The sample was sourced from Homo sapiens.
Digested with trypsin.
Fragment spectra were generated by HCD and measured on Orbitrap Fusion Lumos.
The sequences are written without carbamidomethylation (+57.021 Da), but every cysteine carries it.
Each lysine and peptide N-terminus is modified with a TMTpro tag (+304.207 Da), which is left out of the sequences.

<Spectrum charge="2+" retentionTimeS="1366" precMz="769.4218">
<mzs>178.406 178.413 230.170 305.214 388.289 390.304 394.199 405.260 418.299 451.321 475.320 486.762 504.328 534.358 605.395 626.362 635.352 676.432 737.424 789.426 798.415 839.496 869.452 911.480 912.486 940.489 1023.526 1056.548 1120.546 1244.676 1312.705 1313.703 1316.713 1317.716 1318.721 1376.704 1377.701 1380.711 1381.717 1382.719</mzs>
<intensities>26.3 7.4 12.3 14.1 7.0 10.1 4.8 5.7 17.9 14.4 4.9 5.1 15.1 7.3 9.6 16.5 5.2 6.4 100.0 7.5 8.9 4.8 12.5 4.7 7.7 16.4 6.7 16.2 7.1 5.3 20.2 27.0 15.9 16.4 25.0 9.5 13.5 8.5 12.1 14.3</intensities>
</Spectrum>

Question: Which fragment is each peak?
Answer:
y1 +K: 451.321
y7: 1120.546
b1 +I: 418.299
b2 +G: 475.320
b3 +C: 635.352
b4 +Y: 798.415
b5 +A: 869.452
b6 +A: 940.489
y2-CH4SO: 534.358
y3-CH4SO: 605.395
y4-CH4SO: 676.432
y5-CH4SO: 839.496
y7-CH4SO: 1056.548
b7-CH4SO: 1023.526
a1: 390.304
parent-CH4SO²⁺: 737.424
cleaved tag: 305.214

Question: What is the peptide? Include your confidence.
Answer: IGCYAAM[Oxidation]K (confidence 0.99)

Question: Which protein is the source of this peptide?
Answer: Gigaxonin (GAN, Q9H2C0), residues 413 to 420.

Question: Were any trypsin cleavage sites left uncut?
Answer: It has none.

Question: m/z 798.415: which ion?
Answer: The ion observed at m/z 798.415 is b4. It represents the first 4 residues (IGCY), charge 1+.

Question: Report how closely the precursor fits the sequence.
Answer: Taking 769.4218 as the calculated m/z, the error equals +0.1 ppm.